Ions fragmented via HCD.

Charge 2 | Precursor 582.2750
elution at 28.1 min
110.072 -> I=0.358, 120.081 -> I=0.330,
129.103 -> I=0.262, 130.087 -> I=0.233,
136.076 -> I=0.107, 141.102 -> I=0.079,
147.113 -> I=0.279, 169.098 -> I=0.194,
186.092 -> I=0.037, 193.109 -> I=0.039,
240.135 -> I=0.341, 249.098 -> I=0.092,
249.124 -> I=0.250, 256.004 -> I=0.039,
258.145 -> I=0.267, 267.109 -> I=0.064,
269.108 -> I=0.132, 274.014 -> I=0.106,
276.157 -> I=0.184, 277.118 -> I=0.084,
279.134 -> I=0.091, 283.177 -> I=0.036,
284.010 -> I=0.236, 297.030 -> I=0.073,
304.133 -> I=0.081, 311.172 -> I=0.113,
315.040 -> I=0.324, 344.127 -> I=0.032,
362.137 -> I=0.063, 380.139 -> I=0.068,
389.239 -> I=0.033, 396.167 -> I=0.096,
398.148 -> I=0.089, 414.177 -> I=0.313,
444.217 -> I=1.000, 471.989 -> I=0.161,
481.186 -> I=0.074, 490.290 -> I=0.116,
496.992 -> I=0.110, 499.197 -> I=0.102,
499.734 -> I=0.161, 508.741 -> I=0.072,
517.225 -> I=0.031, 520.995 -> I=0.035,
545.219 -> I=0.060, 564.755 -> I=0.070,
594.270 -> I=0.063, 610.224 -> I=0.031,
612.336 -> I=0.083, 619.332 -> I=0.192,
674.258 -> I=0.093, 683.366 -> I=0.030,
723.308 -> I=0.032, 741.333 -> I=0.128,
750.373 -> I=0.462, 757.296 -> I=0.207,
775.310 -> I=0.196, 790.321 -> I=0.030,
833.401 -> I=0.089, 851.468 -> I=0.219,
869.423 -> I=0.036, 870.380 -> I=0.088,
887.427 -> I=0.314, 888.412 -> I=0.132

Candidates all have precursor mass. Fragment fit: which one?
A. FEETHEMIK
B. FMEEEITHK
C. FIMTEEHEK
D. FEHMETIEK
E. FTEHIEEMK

FEHMETIEK, choice D. b and y ions matched: 5 for A, 2 for B, 3 for C, 14 for D and 3 for E.

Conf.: 0.99
Labelled peaks: 110.072 immonium H, 120.081 immonium F, 129.103 y1-H2O, 130.087 y1-NH3, 147.113 y1, 249.098 EH-H2O internal, 249.124 a2, 258.145 y2-H2O, 267.109 EH internal, 269.108 HM internal, 276.157 y2, 277.118 b2, 344.127 MET-H2O internal, 362.137 MET internal, 380.139 EHM-H2O internal, 389.239 y3, 396.167 b3-H2O, 398.148 EHM internal, 414.177 b3, 444.217 y7++, 490.290 y4, 499.197 HMET internal, 499.734 y8-H2O++, 508.741 y8++, 517.225 a4, 545.219 b4, 619.332 y5, 674.258 b5, 750.373 y6, 757.296 b6-H2O, 775.310 b6, 869.423 y7-H2O, 870.380 b7-H2O, 887.427 y7